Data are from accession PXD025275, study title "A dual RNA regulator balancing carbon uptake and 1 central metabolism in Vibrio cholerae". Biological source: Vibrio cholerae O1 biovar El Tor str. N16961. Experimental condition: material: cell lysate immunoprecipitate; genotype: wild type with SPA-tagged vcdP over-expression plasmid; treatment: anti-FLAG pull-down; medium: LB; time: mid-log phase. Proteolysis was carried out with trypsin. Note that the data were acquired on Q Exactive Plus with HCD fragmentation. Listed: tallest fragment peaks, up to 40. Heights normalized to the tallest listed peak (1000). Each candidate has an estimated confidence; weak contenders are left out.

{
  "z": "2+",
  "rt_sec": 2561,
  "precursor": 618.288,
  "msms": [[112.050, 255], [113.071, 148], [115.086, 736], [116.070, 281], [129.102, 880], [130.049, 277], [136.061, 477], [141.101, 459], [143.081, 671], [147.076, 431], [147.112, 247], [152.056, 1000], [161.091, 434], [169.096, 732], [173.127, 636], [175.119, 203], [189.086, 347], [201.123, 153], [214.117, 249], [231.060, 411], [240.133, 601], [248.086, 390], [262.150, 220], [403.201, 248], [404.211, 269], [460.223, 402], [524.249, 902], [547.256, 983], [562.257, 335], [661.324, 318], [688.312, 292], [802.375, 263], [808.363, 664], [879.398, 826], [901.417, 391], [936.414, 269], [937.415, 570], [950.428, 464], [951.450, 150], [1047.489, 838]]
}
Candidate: STPAASTSEEKQ [99%]
PTMs: none | Formula: C49H82N14O23 | Explained intensity: 33% | Bond coverage: 6 of 11 | Residues whose order the peaks leave open: S1-T2, S6-E9, E10-K11
Ion assignments: {"y10^2": 524.249, "y10": 1047.489, "y8": 879.398, "y7": 808.363, "internal PAA": 240.133, "y9": 950.428, "a2": 161.091, "y1": 147.076, "b2": 189.086, "y1-17": 130.049, "y3": 404.211}